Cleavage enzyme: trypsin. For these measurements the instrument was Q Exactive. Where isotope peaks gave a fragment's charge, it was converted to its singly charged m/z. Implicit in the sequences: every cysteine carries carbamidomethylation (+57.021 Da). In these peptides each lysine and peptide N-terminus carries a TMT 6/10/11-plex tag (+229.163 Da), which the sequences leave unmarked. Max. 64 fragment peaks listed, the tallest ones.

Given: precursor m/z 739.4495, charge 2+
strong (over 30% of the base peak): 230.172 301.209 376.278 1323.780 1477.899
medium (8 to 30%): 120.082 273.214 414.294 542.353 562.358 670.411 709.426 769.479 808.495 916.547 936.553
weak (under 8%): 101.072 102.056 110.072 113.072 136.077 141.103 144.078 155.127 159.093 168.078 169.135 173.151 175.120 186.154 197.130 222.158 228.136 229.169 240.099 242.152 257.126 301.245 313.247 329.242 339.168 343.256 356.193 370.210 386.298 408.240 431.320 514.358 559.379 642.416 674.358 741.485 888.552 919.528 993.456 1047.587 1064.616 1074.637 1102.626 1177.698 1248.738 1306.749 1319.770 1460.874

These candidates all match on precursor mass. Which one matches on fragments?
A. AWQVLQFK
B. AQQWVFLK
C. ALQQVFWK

C (ALQQVFWK). Count of matched b and y ions: 4 for A, 4 for B and 14 for C.

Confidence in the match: firm
Marked peaks: 1477.90: precursor | 230.17: tag ion | 301.21: b1 | 376.28: y1 | 670.41: b4 | 709.43: y3 | 769.48: b5 | 562.36: y2 | 542.35: b3 | 414.29: b2 | 273.21: a1 | 916.55: b6 | 808.50: y4 | 120.08: immonium F | 936.55: y5 | 386.30: a2 | 642.42: a4 | 1177.70: y7 | 159.09: immonium W | 741.49: a5 | 514.36: a3 | 1102.63: b7 | 1064.62: y6 | 1047.59: y6-NH3 | 101.07: immonium Q | 919.53: y5-NH3 | 242.15: int LQ | 370.21: int LQQ | 888.55: a6 | 1074.64: a7 | 257.13: int QQ | 228.14: int QV | 356.19: int QQV